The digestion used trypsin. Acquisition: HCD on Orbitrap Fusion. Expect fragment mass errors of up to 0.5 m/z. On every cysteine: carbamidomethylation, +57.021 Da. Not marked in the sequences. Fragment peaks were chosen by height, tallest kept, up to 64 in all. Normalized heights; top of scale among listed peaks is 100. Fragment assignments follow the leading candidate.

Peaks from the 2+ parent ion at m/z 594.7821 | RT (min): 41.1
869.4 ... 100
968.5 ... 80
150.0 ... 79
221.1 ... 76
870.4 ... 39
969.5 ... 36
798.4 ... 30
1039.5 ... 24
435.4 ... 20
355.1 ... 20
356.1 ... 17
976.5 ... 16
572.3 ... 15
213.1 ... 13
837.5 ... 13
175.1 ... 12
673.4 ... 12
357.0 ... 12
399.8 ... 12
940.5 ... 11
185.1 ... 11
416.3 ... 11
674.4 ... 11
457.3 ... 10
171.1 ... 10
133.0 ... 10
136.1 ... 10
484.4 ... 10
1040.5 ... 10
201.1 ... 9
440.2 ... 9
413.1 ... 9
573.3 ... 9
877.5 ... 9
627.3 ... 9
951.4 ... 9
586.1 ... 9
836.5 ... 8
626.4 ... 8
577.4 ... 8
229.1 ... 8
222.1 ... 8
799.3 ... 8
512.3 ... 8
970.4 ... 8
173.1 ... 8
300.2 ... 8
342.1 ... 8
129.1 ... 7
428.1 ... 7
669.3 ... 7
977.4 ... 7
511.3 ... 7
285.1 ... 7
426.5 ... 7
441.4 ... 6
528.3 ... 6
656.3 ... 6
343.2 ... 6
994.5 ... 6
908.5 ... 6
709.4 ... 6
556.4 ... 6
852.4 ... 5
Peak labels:
869.4 b8
968.5 b9
150.0 y1
221.1 y2
870.4 b8 13C
969.5 b9 13C
798.4 b7
1039.5 b10
435.4 b8²⁺
399.8 b7²⁺
940.5 a9
457.3 b4
133.0 y1-NH3
1040.5 b10 13C
440.2 b4-NH3
951.4 b9-NH3
799.3 b7 13C
669.3 b6
343.2 b3
852.4 b8-NH3
Potential peptides: {"KDVNPDEAVAM": 0.99}
PTMs: none; Calculated mass: 1187.5492 Da; Matched intensity: 59%; Cleavages seen: 7 of 10; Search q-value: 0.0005; Precursor neutral mass: 1187.550 Da; Order not fixed by the main ion series: K1-V3, P5-D6